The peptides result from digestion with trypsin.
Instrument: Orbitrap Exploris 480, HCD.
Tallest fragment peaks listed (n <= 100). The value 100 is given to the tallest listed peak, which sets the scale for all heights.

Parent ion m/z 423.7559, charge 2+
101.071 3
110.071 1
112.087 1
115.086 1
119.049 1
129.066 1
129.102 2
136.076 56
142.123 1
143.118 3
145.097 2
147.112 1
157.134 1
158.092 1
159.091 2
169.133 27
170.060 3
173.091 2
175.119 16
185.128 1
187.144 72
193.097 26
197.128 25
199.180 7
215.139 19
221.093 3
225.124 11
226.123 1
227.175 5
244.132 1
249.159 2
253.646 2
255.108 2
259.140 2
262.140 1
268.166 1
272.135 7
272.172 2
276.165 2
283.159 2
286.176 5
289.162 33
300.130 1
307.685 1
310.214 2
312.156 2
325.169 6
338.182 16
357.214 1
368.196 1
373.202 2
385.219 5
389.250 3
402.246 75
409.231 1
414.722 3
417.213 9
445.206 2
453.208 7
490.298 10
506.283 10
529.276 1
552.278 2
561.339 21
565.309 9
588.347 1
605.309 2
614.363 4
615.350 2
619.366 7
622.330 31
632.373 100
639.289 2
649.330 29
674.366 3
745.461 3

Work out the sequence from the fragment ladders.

A neutral mass of 845.497 Da follows from the precursor at m/z 423.7559 with charge 2+.

The y-ion series, read from the C-terminus, with a start of 19.018 (water plus a proton):
y1 175.119: +156.101 = R
y2 276.165: +101.046 = T
y3 389.250: +113.085 = L/I
y4 490.298: +101.048 = T
y5 561.339: +71.041 = A
y6 632.373: +71.034 = A
y7 745.461: +113.088 = L/I
Step from the final y ion to the whole peptide (MH+): 101.04 = T

b series (read from the N-terminus; start 1.007, a proton):
b2 215.139: +214.132 = a gap consistent with L/I + T
b3 286.176: +71.037 = A
b4 357.214: +71.038 = A

Match: TLAATLTR, calculated mass 845.497 Da. Caveat: nothing in these steps tells L from I.

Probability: 99%
Fragment ions: 175.119 y1 | 276.165 y2 | 389.250 y3 | 490.298 y4 | 561.339 y5 | 632.373 y6 | 745.461 y7 | 215.139 b2 | 286.176 b3 | 357.214 b4 | 158.092 y1-NH3 | 259.140 y2-NH3 | 614.363 y6-H2O | 615.350 y6-NH3 | 307.685 y6-H2O 2+ | 197.128 b2-H2O | 268.166 b3-H2O | 187.144 a2 | 244.132 AAT internal | 112.087 Imm-R-NH3